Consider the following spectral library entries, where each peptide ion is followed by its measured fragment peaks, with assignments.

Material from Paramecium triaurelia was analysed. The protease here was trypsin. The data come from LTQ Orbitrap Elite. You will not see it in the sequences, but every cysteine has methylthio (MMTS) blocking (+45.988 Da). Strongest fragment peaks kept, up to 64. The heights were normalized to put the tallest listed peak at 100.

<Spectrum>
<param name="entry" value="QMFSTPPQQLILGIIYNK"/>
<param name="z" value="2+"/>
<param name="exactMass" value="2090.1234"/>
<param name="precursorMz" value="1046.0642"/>
<mz>120.080 129.102 147.112 167.081 171.076 184.108 217.096 232.111 242.094 244.140 260.109 318.145 362.152 390.147 407.173 424.218 449.184 451.230 459.168 476.192 494.205 537.304 541.220 549.245 559.230 564.313 566.356 577.243 595.254 656.283 677.399 700.423 707.410 740.435 748.945 786.446 790.481 799.469 820.493 847.505 933.578 960.589 973.595 1019.557 1025.111 1037.063 1042.620 1073.676 1140.539 1174.719 1236.747 1246.720 1253.641 1271.642 1302.780 1350.784 1399.831 1479.859 1496.884 1554.851 1571.885 1597.933 1684.960 1832.029</mz>
<height>9 2 2 2 2 5 2 9 3 2 19 2 2 9 15 14 3 4 5 6 4 13 5 2 11 4 5 13 5 2 8 3 13 3 98 3 8 4 12 4 7 10 2 3 9 20 8 9 2 4 3 2 2 2 3 2 14 5 100 2 10 9 8 5</height>
<assignment>"Imm-F" "y1-18" "y1" "" "" "" "" "a2" "b2-18" "" "b2" "" "" "b3-17" "b3" "y3" "" "internal PPQQ" "" "b4-18" "b4" "y4" "" "" "" "internal PPQQL" "" "b5-18" "b5" "" "internal PPQQLI" "y12^2" "y6" "y13-17^2" "y13^2" "" "" "y14^2" "y7" "" "y8" "" "" "" "" "prec-18^2" "" "" "b10-18" "y10" "" "" "b11-18" "b11" "y11" "" "y12" "y13-17" "y13" "" "" "y14" "y15" "y16"</assignment>
</Spectrum>
Chance of being right: 0.99

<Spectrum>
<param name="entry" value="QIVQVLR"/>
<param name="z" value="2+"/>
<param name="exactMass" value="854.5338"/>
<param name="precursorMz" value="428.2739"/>
<mz>101.070 104.052 117.101 120.080 129.081 136.075 147.109 169.126 172.115 175.119 183.121 185.146 196.142 197.125 200.138 214.154 217.136 219.146 224.138 228.133 233.164 242.149 245.105 249.160 259.179 261.158 271.176 288.203 299.189 307.702 327.199 341.218 365.217 367.269 370.242 387.270 392.145 403.206 409.292 419.268 498.302 515.329 550.333 567.369 593.383 609.287 614.398 624.381 665.379 722.376 725.435 727.486</mz>
<height>3 7 1 5 5 1 2 3 3 12 1 1 23 16 2 25 14 3 12 8 7 7 3 4 6 2 2 13 3 6 2 4 3 5 2 28 3 2 16 100 13 59 4 8 10 16 96 2 1 17 5 9</height>
<assignment>"a1" "" "" "" "" "" "" "" "" "y1" "" "" "" "" "internal VQ-28" "a2" "" "" "b2-18" "internal VQ" "" "b2" "" "" "" "" "y2-17" "y2" "y5-17^2" "y5^2" "" "b3" "" "" "y3-17" "y3" "" "" "" "prec-18^2" "y4-17" "y4" "b5-18" "" "" "" "y5" "" "" "" "" "y6"</assignment>
</Spectrum>
Chance of being right: 0.99